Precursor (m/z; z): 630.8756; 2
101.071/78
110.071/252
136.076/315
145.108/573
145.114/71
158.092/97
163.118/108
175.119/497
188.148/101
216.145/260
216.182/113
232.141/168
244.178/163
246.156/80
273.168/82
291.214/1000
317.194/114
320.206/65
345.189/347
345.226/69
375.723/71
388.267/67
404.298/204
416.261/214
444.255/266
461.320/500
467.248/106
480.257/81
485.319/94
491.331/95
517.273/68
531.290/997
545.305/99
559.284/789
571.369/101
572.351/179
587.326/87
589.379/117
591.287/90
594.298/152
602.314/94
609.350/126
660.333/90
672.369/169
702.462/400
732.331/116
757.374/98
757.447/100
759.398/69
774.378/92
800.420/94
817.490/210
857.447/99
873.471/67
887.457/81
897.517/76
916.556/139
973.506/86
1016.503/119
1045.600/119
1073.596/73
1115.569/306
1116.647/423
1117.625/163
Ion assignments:
291.214	y1 +K(itraq4)
404.298	y2 +I
461.320	y3 +G
589.379	y4 +Q
702.462	y5 +L
817.490	y6 +D
916.556	y7 +V
1045.600	y8 +E
216.145	b1 +(itraq4)-A
345.189	b2 +E
444.255	b3 +V
559.284	b4 +D
672.369	b5 +L
800.420	b6 +Q
857.447	b7 +G
571.369	y4-H2O
572.351	y4-NH3
317.194	a2
416.261	a3
531.290	a4
101.071	immonium Q
145.108	cleaved tag
Sequences that fit:
* (itraq4)-AEVDLQGIK(itraq4) 99%
Elemental formula: C50[13C]6H97N13[15N]2O17
Precursor mass error: +3.0 ppm
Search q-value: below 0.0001
Precursor neutral mass: 1259.737 Da

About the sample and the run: The sample derives from Mus musculus. Recorded for this sample: material: sperm; itraq mix: Cmtm4 knockout and wild type. Digestion of the proteins employed trypsin. Spectrometer: Q Exactive.